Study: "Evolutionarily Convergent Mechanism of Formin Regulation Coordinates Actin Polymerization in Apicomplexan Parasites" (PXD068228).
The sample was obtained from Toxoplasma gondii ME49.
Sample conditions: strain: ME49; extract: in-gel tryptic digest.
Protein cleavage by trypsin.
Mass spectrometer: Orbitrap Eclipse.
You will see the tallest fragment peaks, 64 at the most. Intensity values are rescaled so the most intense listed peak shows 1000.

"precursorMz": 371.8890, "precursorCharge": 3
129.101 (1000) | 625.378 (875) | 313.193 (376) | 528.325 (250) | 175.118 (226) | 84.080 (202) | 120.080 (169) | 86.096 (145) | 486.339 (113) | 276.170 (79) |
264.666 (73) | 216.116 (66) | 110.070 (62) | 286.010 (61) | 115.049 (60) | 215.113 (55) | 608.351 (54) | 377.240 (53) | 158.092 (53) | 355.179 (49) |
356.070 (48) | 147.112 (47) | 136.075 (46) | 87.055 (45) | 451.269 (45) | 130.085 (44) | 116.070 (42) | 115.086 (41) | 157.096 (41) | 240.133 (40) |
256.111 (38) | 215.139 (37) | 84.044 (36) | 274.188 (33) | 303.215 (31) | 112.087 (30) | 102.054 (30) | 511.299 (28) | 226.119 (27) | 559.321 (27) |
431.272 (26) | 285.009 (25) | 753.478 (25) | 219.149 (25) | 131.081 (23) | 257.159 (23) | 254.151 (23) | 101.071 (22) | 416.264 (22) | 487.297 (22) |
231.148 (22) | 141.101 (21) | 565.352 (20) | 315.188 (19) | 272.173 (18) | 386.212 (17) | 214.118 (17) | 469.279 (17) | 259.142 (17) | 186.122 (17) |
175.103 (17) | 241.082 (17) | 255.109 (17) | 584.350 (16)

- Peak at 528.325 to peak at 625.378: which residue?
  Subtraction gives 97.053, which matches the residue mass of proline (P) (97.053).

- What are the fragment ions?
  84.044 = immonium Q-NH3; 84.080 = immonium K-NH3; 87.055 = a2; 101.071 = immonium Q; 112.087 = immonium R-NH3; 115.049 = b2; 120.080 = immonium F; 129.101 = GV-CO internal; 157.096 = GV internal; 158.092 = y1-NH3; 175.118 = y1; 186.122 = a3; 214.118 = b3; 226.119 = PQ internal; 257.159 = QK internal; 264.666 = y4++; 276.170 = FK internal; 303.215 = y2; 313.193 = y5++; 377.240 = y6++; 431.272 = y3; 451.269 = KPPQ internal; 511.299 = y4-NH3; 528.325 = y4; 608.351 = y5-NH3; 625.378 = y5; 753.478 = y6

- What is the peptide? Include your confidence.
  1. GGVFKPPQKR (prob. 0.99)

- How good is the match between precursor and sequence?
  Calc. m/z 371.8891, error -0.3 ppm.

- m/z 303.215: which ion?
  Ion: y2. m/z: 303.215. Corresponds to the last 2 residues (KR), charge 1+.

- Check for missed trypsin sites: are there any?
  The sequence shows 1: after K9.